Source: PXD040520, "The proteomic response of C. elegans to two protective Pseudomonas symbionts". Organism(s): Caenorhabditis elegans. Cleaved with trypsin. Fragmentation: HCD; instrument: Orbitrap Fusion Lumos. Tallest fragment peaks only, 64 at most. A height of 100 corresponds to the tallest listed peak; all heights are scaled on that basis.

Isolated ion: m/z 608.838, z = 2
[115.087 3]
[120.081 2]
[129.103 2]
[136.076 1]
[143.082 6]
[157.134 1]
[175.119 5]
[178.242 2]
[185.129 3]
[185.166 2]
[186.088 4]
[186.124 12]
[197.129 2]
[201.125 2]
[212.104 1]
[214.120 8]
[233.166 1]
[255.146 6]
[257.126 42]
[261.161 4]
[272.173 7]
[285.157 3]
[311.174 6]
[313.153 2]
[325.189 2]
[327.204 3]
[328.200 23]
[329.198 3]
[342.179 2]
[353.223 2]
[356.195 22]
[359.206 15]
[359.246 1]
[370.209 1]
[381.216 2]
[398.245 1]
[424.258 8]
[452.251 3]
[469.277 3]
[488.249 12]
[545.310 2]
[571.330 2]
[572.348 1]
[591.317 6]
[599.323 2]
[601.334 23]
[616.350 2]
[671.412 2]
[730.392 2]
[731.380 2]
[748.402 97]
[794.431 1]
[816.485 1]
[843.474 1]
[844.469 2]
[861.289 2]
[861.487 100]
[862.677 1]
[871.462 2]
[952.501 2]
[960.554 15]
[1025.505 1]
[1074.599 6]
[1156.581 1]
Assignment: AANVLFLESPR (50%) / AANVIFLESPR (50%)
Explained peaks (top candidate):
115.087,a2
120.081,F immonium
143.082,b2
175.119,y1
186.088,internal-AN
186.124,internal-NV-CO
214.120,internal-NV
233.166,internal-LF-CO
255.146,y2-NH3
257.126,b3
261.161,internal-LF
272.173,y2
285.157,internal-ANV
327.204,internal-NVL
328.200,a4
342.179,y3-NH3
356.195,b4
359.206,y3
398.245,internal-ANVL
452.251,b5-NH3
469.277,b5
488.249,y4
599.323,b6-NH3
601.334,y5
616.350,b6
730.392,y6-H2O
731.380,y6-NH3
748.402,y6
843.474,y7-H2O
861.487,y7
960.554,y8
1074.599,y9